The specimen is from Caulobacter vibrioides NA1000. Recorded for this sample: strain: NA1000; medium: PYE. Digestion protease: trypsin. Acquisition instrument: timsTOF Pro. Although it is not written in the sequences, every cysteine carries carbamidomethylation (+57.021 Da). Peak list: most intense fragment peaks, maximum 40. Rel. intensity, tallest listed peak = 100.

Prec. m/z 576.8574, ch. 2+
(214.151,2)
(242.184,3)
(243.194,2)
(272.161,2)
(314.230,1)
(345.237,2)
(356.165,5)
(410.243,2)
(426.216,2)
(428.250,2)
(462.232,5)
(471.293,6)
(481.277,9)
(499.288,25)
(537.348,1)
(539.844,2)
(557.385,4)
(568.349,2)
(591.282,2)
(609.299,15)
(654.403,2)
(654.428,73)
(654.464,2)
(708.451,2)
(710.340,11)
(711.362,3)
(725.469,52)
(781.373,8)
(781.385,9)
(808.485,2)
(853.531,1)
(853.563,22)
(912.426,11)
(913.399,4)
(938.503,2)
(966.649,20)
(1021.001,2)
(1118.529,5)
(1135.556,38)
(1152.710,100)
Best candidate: GELKAPIVIGR
Confidence in the match: 99%
Intensity explained: 70%
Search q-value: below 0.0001
Protein match: Urocanate hydratase (hutU, B8H2R9)
Position in protein: 430-440
Taxon: Caulobacter vibrioides
Observed mass: 1151.700 Da
Fragment assignments: 557.385 y5, 654.428 y6, 725.469 y7, 853.563 y8, 966.649 y9, 428.250 b4, 499.288 b5, 808.485 b8, 410.243 b4-H2O, 481.277 b5-H2O, 272.161 a3, 471.293 a5, 568.349 precursor-NH3^2, 1152.710 precursor, 242.184 LK internal
Probably mixed in: QLMATFESAR/2 at m/z 577.29, with 462.232 y4, 609.299 y5, 781.385 y7, 912.426 y8